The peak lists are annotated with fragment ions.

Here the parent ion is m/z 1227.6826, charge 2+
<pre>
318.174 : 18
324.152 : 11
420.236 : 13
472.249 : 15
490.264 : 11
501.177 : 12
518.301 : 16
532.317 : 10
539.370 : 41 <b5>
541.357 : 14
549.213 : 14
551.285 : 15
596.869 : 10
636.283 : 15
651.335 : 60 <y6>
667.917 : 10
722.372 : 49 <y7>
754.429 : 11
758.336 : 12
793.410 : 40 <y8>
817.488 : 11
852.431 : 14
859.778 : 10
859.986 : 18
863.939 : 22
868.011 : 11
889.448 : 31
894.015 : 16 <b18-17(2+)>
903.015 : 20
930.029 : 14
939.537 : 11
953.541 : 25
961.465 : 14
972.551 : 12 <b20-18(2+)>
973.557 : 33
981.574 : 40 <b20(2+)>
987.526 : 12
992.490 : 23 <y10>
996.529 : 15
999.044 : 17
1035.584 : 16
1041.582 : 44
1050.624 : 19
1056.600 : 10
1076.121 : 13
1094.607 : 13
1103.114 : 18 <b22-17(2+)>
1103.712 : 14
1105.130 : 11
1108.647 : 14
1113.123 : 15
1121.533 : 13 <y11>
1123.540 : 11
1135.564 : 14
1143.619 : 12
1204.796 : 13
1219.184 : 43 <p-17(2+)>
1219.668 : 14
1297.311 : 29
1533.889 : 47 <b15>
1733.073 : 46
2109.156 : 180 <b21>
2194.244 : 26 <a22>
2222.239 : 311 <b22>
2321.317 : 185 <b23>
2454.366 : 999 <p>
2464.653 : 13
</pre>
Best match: IGLVRPGTALELLEAQAATGFIVD
Chance of being right: 90%
Molecular formula: C111H184N28O34
Monoisotopic mass: 2453.3530 Da
Mass error: -0.9 ppm
Bond coverage: 11 of 23
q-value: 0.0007
Organism: Homo sapiens
Observed mass: 2453.351 Da
Peptide ends: one end was not made by the enzyme

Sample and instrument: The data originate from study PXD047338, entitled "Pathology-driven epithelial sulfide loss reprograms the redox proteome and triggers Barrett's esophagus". The sample originates from Homo sapiens. The sample: material: esophageal biopsy. The protease used was trypsin. Instrument used: timsTOF Pro 2.